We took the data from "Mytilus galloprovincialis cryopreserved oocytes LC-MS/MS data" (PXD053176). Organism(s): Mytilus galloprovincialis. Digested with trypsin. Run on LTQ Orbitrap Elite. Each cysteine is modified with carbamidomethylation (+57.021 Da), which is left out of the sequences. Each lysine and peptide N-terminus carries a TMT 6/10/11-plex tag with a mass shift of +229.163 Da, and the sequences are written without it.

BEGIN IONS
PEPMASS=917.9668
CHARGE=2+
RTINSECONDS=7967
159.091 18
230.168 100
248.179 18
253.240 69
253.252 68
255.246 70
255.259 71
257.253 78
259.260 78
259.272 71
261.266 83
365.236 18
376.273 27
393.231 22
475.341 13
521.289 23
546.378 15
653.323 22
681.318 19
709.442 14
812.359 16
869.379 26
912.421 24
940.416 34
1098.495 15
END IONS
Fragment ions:
376.273  y1 +K
475.341  y2 +V
546.378  y3 +A
709.442  y4 +Y
393.231  b1 +Y
521.289  b2 +Q
681.318  b3 +C
812.359  b4 +M
869.379  b5 +G
940.416  b6 +A
365.236  a1
653.323  a3
912.421  a6
159.091  immonium W
230.168  tag ion
Peptide call: YQCMGAWYAVK
Posterior probability: 99%
Molecular formula: C79[13C]8H129N17[15N]2O20S2
Theoretical neutral mass: 1833.9312 Da
Precursor mass error: -6.6 ppm
Explained intensity: 39%
Cleavages seen: 10 of 10
Order not shown by the fragments: none